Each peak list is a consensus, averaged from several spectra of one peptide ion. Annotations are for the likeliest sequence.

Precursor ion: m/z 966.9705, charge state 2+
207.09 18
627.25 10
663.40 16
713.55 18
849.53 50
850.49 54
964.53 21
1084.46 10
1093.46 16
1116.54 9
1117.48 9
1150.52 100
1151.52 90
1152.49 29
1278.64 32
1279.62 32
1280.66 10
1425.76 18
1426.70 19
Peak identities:
| m/z | ion |
|---|---|
| 207.09 | a2 |
| 627.25 | a6 |
| 663.40 | y5 |
| 713.55 | y12²⁺ |
| 849.53 | y7 |
| 964.53 | y8 |
| 1084.46 | b10 |
| 1093.46 | y9 |
| 1150.52 | y10 |
| 1151.52 | y10+i |
| 1278.64 | y11 |
| 1279.62 | y11+i |
| 1425.76 | y12 |
| 1426.70 | y12+i |
Potential peptides:
1. YAGSEFKGEDGEYIVLR	90%
Elemental formula: C87H129N21O29
Monoisotopic mass: 1931.9265 Da
Explained intensity: 80%
Bonds covered: 7 of 16
Residues whose order the peaks leave open: Y1-E5, G11-E12, Y13-R17

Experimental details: The origin of the sample is Zea mays. The fragmentation method was HCD. Fragment tolerance: 0.5 m/z.